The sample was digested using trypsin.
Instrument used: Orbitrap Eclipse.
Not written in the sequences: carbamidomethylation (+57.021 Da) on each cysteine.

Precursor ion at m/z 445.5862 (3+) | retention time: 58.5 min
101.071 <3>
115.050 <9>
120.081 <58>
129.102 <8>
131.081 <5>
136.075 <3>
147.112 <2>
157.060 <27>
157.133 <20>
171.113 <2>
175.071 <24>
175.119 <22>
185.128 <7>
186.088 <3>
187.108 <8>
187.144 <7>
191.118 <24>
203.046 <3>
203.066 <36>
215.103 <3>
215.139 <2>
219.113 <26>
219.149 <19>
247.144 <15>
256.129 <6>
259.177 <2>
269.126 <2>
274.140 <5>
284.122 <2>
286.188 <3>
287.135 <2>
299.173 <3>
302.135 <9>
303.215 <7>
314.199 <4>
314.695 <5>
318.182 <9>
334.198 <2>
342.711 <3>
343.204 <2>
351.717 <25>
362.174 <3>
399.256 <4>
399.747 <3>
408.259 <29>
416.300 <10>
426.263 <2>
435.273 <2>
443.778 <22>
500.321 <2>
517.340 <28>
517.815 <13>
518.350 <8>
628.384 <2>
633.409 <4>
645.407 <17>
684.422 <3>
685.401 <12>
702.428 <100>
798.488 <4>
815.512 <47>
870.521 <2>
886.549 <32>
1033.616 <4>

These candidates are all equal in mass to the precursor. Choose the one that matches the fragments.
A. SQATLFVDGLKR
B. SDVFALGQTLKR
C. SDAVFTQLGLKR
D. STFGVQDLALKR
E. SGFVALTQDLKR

B
Matched fragment ions of the b and y series: 4 for A, 14 for B, 6 for C, 3 for D and 3 for E.

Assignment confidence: 0.99
Matched peaks:
  101.071 Imm-Q
  120.081 Imm-F
  157.133 internal AL-28
  171.113 internal LG
  175.071 a2
  175.119 y1
  185.128 internal AL
  186.088 internal GQ
  187.108 internal DV-28
  187.144 internal TL-28
  191.118 internal FA-28
  203.066 b2
  215.103 internal DV
  215.139 internal TL
  219.113 internal FA
  219.149 internal VF-28
  247.144 internal VF
  259.177 y4^2
  269.126 internal GQT-18
  274.140 a3
  284.122 b3-18
  286.188 y2-17
  287.135 internal GQT
  299.173 internal LGQ
  302.135 b3
  303.215 y2
  314.199 y5-18^2
  314.695 y5-17^2
  318.182 internal VFA
  342.711 y6-18^2
  343.204 y6-17^2
  351.717 y6^2
  362.174 internal DVF
  399.256 y7-18^2
  399.747 y7-17^2
  408.259 y7^2
  416.300 y3
  443.778 y8^2
  500.321 y4-17
  628.384 y5-17
  645.407 y5
  684.422 y6-18
  685.401 y6-17
  702.428 y6
  798.488 y7-17
  815.512 y7
  886.549 y8
  1033.616 y9